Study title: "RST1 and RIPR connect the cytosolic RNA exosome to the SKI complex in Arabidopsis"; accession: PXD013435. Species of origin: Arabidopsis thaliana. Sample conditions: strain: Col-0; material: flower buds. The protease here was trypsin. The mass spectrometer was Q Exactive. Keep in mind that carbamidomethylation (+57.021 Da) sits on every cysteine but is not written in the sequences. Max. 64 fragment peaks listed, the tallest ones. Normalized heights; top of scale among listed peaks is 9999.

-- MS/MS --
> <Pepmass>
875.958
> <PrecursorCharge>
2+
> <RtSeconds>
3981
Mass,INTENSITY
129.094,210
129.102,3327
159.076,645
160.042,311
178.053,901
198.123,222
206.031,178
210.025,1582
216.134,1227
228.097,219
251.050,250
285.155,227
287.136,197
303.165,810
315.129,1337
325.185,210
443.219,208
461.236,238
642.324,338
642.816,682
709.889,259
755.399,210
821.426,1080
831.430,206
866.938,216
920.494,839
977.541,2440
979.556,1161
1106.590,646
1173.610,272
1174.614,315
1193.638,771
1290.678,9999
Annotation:
ion	m/z
y8	821.426
y9	920.494
y11	1106.590
y12	1193.638
y13	1290.678
y14(2+)	709.889
b2	159.076
b5	461.236
b9	831.430
b3-18	228.097
b4-18	315.129
b5-18	443.219
int(SK-18)	198.123
int(SK)	216.134
int(SSK-18)	285.155
int(SSK)	303.165
Peptide candidates:
  SASSKPSSVVFGNAAVSR, probability 0.90
PTMs: none
Elemental formula: C74H123N23O26
Explained intensity: 60%
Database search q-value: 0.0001
Order taken from the database: S1-A2, S8-V9, F11-R18